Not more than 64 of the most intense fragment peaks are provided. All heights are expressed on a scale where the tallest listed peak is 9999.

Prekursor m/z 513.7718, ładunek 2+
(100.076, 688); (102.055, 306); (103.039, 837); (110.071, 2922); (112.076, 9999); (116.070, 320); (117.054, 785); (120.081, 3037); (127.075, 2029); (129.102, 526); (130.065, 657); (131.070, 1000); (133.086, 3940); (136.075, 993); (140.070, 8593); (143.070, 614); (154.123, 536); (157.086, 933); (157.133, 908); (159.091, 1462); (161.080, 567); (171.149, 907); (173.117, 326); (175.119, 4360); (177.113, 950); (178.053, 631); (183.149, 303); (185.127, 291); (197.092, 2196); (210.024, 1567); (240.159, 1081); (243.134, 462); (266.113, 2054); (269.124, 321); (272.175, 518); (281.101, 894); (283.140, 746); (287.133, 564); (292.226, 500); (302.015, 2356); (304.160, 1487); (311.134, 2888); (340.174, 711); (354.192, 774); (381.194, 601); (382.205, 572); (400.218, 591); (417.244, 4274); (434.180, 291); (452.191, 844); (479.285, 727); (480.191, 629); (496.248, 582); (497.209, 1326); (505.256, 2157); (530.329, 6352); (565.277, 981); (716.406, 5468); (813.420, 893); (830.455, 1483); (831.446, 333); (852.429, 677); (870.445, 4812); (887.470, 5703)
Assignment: [Acetyl]-PGNWILER
How sure: high, 99%
Not ruled out: none close
PTMs: acetylation on the N-terminus | Elemental formula: C47H71N13O13 | Calculated mass: 1025.5294 Da | Neutral mass: 1025.529 Da | Order not fixed by the main ion series: none
Peak identities: a1 (112.076), b1 (140.070), y4 (530.329), y7 (887.470), y5 (716.406), y7-NH3 (870.445), y1 (175.119), y3 (417.244), b3 (311.134), b2 (197.092), precursor-NH3²⁺ (505.256), y2 (304.160), y6 (830.455), Imm-W (159.091), b4 (497.209), y6-NH3 (813.420), a3 (283.140), b7 (852.429), b4-NH3 (480.191), y3-NH3 (400.218), y2-NH3 (287.133), int LE (243.134), Imm-E (102.055)

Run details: Origin (species): Homo sapiens. Conditions of this sample: material: cultured cells; method: SILAC triplex (light, medium, heavy), Q Exactive HCD DDA; mixed cell types: embryonic stem cells, embryonic stem cell-derived MSC, bone marrow-derived MSC; extract: chromatin-bound protein fraction; fraction: 7. The digesting enzyme was trypsin. The experiment used HCD for fragmentation.